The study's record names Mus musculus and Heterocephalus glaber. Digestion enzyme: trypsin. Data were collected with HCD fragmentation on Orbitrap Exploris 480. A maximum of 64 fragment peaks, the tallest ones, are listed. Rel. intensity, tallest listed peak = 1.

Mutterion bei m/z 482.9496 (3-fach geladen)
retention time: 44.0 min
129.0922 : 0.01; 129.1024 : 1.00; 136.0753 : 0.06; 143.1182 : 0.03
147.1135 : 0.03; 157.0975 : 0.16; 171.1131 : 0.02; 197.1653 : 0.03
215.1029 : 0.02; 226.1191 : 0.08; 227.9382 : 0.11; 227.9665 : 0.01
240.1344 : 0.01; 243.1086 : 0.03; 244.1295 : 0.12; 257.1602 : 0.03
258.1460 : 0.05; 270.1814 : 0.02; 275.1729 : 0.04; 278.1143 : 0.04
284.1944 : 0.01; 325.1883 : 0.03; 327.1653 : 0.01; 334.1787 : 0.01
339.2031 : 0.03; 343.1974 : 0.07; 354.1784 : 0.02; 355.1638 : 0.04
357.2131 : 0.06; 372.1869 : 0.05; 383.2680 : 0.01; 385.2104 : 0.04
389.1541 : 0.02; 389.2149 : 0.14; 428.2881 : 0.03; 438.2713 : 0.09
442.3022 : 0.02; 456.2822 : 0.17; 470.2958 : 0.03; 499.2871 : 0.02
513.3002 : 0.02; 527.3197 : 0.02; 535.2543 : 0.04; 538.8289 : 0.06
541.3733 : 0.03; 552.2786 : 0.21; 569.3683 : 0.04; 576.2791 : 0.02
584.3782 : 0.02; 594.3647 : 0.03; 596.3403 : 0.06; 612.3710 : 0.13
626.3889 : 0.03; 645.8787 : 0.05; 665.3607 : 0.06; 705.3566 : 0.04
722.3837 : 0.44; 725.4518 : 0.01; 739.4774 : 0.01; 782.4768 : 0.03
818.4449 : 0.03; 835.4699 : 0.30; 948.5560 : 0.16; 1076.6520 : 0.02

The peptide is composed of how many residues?
Peptide length = 13 residues.

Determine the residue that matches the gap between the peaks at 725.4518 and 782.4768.
The two peaks differ by 57.0250; this matches glycine (G), residue mass 57.0215.

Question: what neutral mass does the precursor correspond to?
By the relation M = (m/z − 1.00728) × 3, M is 1445.827 Da.

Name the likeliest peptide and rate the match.
1. GVVDKLIGLYNQK (secure)

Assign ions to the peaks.
129.1024 [a2], 136.0753 [imm. Y], 143.1182 [int(IG-CO)], 147.1135 [y1], 157.0975 [b2], 171.1131 [int(IG)], 215.1029 [int(VD)], 243.1086 [int(NQ)], 244.1295 [int(DK)], 257.1602 [y2-H2O], 258.1460 [y2-NH3], 275.1729 [y2], 278.1143 [int(YN)], 334.1787 [int(GLY)], 343.1974 [int(VDK)], 357.2131 [int(DKL)], 372.1869 [y3-NH3], 389.2149 [y3], 456.2822 [int(VDKL)], 470.2958 [int(DKLI)], 499.2871 [b5], 535.2543 [y4-NH3], 538.8289 [y9 2+], 552.2786 [y4], 584.3782 [a6], 594.3647 [b6-H2O], 596.3403 [y10 2+], 612.3710 [b6], 645.8787 [y11 2+], 665.3607 [y5], 705.3566 [y6-NH3], 722.3837 [y6], 725.4518 [b7], 782.4768 [b8], 818.4449 [y7-NH3], 835.4699 [y7], 948.5560 [y8], 1076.6520 [y9]

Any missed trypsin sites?
Uncut after K5; total 1.